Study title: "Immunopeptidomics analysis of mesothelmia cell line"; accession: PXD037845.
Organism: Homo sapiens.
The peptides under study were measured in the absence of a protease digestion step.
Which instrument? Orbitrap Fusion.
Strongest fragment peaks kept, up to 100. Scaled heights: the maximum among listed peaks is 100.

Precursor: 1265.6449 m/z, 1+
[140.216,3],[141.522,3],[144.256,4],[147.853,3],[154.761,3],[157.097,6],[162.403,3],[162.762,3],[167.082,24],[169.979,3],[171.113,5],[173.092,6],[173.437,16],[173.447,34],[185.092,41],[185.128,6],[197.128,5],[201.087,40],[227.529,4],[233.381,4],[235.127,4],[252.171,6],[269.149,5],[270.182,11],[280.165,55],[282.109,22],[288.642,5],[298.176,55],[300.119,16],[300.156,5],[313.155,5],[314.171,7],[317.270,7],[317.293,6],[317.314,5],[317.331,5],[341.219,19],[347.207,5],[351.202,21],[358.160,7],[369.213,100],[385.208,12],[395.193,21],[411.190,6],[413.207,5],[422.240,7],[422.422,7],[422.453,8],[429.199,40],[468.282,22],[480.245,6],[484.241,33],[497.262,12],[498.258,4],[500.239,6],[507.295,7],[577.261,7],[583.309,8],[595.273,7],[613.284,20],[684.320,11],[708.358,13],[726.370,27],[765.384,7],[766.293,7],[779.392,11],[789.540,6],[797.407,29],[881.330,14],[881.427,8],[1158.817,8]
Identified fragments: 313.155 y2 | 201.087 b2 | 314.171 b3 | 429.199 b4 | 613.284 b6 | 726.370 b7 | 797.407 b8 | 595.273 b6-H2O | 708.358 b7-H2O | 779.392 b8-H2O | 173.092 a2 | 280.165 internal PSI-H2O | 282.109 internal DPS-H2O | 298.176 internal PSI | 300.119 internal DPS | 341.219 internal IAVG | 358.160 internal ELD | 369.213 internal PSIA | 413.207 internal LDPS | 468.282 internal PSIAV
First choice: AELDPSIAVGFF (99%)
Mods: none; Formula: C60H88N12O18; Theoretical neutral mass: 1264.6340 Da; Backbone bonds with an ion: 7 of 11; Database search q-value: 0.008; Stretches of unproven order: A1-E2, P5-S6, V9-G10